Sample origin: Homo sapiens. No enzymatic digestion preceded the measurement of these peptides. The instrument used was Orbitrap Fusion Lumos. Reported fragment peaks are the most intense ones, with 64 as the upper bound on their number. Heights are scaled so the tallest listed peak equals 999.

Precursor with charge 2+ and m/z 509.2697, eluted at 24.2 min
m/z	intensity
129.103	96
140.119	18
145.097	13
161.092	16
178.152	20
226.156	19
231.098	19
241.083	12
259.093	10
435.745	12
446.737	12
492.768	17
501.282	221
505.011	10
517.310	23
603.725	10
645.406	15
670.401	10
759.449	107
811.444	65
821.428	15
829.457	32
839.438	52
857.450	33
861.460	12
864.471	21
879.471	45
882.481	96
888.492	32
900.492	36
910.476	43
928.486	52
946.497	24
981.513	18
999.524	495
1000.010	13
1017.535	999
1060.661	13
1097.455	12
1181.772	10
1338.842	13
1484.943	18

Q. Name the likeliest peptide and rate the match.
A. EENKRSLAA (prob. 99%)

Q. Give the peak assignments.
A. 161.092 [y2], 231.098 [a2], 241.083 [b2-H2O], 259.093 [b2], 435.745 [y8-H2O^2], 517.310 [y5], 645.406 [y6], 759.449 [y7], 829.457 [a7], 839.438 [b7-H2O], 857.450 [b7], 888.492 [y8], 900.492 [a8], 910.476 [b8-H2O], 928.486 [b8], 1017.535 [precursor]